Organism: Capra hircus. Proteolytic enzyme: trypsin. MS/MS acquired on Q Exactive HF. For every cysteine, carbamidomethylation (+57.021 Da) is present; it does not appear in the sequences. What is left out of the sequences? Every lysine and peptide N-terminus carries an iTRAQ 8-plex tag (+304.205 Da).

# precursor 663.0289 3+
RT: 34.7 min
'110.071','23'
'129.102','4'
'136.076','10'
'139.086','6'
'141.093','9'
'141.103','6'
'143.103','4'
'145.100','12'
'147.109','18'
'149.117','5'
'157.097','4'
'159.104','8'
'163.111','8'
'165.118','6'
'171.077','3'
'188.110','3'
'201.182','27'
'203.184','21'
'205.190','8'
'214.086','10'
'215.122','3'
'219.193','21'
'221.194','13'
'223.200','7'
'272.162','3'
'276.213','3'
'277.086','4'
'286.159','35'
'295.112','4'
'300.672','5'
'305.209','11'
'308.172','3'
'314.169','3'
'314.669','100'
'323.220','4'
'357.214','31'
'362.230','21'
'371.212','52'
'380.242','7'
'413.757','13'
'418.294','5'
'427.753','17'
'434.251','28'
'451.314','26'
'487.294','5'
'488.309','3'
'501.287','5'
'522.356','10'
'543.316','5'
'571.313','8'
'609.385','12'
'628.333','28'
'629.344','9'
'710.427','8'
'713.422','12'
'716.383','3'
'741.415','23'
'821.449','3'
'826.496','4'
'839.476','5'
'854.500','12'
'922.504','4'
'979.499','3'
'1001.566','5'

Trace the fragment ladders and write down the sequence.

The neutral mass is 1986.065 Da for the 3+ precursor at m/z 663.0289.

The y ions, taken from the C-terminus, build up from water plus a proton (19.018):
y1 451.314: +432.296 = K(+304.21)
y2 522.356: +71.042 = A
y3 609.385: +87.029 = S
y4 710.427: +101.042 = T
y5 839.476: +129.049 = E
Going from the last y ion to the whole peptide (MH+): 1147.60 = residues not identified by this step

The b ladder begins at 1.007 (a proton) and is read from the N-terminus:
b1 434.251: +433.244 = E with the terminal +304.21
b2 571.313: +137.062 = H
b3 628.333: +57.020 = G
b4 741.415: +113.082 = L/I
b5 854.500: +113.085 = L/I
b6 1001.566: +147.066 = F

b 1001.566 plus y 839.476 differs from the neutral mass plus two protons by 147.04 = M(+15.99)

This spectrum was matched to EHGLIFM[Oxidation]ETSAK, which has a computed mass of 1986.071 Da. These steps cannot tell L from I.

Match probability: 99%
Peaks accounted for: 451.31 is y1, 522.36 is y2, 609.39 is y3, 710.43 is y4, 839.48 is y5, 434.25 is b1, 571.31 is b2, 286.16 is b2++, 628.33 is b3, 314.67 is b3++, 741.42 is b4, 371.21 is b4++, 854.50 is b5, 427.75 is b5++, 1001.57 is b6, 501.29 is b6++, 922.50 is y6-CH4SO, 543.32 is a2, 713.42 is a4, 277.09 is int(M[Oxidation]E), 295.11 is int(FM[Oxidation]), 308.17 is int(HGL), 110.07 is Imm-H, 305.21 is whole tag